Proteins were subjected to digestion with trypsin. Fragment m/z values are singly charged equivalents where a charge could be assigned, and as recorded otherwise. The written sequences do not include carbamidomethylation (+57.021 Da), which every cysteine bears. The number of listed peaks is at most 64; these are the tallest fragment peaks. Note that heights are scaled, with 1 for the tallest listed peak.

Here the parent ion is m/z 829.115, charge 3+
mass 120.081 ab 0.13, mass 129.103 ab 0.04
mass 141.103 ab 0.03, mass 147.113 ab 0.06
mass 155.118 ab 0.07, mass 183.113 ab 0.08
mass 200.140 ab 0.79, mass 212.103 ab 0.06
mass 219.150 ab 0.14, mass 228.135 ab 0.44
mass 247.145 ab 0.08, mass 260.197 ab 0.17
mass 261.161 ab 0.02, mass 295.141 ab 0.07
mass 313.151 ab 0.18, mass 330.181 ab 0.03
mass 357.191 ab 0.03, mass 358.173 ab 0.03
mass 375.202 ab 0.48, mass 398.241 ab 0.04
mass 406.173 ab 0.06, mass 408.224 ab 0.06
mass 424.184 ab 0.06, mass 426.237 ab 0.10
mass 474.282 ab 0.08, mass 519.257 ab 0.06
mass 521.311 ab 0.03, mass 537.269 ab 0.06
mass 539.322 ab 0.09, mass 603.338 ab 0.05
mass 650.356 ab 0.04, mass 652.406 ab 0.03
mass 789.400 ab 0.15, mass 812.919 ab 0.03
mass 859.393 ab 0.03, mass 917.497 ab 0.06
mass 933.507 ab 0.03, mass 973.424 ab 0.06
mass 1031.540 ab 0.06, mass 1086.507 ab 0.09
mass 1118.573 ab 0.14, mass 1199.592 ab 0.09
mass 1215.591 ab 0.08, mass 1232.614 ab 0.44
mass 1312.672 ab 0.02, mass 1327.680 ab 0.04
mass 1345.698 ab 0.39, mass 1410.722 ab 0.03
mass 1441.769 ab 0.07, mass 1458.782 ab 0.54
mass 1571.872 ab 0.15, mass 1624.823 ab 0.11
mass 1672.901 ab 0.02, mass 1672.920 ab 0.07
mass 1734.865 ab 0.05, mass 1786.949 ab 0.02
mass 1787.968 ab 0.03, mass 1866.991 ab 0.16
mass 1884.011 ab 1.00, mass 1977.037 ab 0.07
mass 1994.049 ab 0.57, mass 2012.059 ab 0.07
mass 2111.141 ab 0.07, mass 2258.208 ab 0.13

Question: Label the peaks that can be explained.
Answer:
120.08,imm F
129.10,y1-H2O
147.11,y1
200.14,a2
212.10,int. PN
219.15,int. FV-CO
228.14,b2
247.15,int. FV
260.20,y2
261.16,int. IF
295.14,int. PNT-H2O
313.15,int. PNT
330.18,int. SNK
357.19,b3-H2O
358.17,b3-NH3
375.20,b3
426.24,int. PNTI
539.32,int. PNTIL
603.34,y5
652.41,int. PNTILI
789.40,y7
917.50,y8
1031.54,y9
1118.57,y10
1215.59,y11-NH3
1232.61,y11
1327.68,y12-H2O
1345.70,y12
1441.77,y13-NH3
1458.78,y13
1571.87,y14
1672.92,y15
1786.95,y16
1866.99,y17-NH3
1884.01,y17
1994.05,b18-H2O
2012.06,b18
2258.21,y20

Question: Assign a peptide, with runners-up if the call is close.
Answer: NIFVQPNTILINSNKGEEVDLK
Confidence in the match: 0.99